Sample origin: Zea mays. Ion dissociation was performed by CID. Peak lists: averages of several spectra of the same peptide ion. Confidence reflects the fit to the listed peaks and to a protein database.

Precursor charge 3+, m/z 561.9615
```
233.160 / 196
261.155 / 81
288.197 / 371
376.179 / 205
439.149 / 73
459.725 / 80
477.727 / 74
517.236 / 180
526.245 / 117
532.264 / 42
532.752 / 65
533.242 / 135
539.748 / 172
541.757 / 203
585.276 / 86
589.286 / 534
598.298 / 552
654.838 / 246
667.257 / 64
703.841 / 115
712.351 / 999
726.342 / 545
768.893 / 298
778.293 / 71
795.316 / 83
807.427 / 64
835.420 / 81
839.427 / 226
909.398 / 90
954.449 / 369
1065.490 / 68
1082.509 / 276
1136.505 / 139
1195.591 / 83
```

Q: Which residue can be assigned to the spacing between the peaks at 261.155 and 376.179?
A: They sit 115.024 apart, and that matches aspartate (D) (residue mass 115.027).

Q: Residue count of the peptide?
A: 14 residues in total.

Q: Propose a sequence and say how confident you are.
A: FLDILQDLHGEDIR 99%

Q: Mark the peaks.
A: 233.16 is a2, 261.16 is b2, 288.20 is y2, 376.18 is b3, 439.15 is int(HGED), 477.73 is y8(2+), 532.26 is y4, 532.75 is y9-H2O(2+), 533.24 is y9-NH3(2+), 541.76 is y9(2+), 589.29 is y5, 598.30 is y10(2+), 654.84 is y11(2+), 703.84 is y12-NH3(2+), 712.35 is y12(2+), 726.34 is y6, 768.89 is y13(2+), 839.43 is y7, 954.45 is y8, 1082.51 is y9, 1195.59 is y10